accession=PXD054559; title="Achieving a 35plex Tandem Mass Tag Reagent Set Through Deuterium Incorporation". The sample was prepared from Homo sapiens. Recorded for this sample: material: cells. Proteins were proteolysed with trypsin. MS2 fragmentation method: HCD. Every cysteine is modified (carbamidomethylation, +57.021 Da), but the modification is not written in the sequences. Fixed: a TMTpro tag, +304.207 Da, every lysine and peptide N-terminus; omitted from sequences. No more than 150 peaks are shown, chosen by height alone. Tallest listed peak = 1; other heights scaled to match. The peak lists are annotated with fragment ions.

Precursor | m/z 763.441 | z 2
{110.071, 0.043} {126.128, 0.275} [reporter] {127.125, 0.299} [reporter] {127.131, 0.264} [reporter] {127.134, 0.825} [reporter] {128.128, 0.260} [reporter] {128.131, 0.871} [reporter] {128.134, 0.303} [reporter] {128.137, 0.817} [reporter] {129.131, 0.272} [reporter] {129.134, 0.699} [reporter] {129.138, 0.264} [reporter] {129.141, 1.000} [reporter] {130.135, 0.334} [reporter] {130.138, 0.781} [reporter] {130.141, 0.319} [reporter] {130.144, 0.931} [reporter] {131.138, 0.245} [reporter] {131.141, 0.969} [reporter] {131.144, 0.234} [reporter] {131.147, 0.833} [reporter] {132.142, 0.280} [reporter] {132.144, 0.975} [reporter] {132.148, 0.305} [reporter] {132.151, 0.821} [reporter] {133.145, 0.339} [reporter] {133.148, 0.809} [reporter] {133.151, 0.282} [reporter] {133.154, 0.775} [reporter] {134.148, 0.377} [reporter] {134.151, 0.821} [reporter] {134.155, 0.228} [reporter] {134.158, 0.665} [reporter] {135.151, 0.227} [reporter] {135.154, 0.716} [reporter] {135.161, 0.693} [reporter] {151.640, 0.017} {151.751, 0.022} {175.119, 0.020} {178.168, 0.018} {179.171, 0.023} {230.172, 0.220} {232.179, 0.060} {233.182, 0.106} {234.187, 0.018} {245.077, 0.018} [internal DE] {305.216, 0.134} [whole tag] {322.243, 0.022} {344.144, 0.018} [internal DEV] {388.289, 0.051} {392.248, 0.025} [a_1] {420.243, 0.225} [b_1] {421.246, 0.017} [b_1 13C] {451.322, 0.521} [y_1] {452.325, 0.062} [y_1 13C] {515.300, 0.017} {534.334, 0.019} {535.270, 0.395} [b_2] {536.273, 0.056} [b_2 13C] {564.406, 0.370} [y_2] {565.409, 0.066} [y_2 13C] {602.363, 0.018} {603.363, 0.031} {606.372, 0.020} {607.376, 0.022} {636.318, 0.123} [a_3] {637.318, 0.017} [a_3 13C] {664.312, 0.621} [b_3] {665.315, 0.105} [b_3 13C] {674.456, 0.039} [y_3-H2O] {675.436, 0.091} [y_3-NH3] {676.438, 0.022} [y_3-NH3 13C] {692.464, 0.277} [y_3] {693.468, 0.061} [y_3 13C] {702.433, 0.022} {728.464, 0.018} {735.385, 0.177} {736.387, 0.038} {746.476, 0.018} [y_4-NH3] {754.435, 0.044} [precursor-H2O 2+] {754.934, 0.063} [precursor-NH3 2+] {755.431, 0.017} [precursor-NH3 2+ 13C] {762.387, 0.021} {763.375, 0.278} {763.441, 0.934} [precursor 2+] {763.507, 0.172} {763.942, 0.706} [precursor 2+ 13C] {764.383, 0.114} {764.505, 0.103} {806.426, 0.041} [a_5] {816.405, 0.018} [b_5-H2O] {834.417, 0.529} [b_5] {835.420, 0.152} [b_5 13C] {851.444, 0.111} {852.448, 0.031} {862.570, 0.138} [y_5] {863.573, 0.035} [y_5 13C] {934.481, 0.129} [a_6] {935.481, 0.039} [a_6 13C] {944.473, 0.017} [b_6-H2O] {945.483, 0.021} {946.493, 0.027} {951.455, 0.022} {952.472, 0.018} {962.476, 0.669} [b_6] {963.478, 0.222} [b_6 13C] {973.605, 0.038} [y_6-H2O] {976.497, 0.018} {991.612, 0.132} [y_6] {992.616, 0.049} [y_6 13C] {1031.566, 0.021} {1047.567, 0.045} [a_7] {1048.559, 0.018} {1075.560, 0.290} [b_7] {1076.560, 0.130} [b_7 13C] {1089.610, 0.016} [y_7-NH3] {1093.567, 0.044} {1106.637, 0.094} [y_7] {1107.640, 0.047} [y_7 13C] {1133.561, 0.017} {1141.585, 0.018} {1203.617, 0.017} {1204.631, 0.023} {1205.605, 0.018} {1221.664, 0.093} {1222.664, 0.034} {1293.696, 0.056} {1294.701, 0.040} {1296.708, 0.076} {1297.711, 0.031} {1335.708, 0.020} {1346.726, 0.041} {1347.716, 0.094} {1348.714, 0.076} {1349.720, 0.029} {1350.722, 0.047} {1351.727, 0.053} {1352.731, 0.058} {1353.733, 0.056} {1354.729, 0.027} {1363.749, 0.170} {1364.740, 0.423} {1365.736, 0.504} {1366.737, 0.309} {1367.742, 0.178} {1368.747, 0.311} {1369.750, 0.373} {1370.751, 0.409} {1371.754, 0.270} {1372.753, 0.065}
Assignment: DDEVAQLK
Probability: 0.99
Mods: only the fixed ones | Explained intensity: 82% | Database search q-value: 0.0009 | From protein: L-lactate dehydrogenase B chain (LDHB, P07195) | Protein's organism: Homo sapiens | Order taken from the database: V4-A5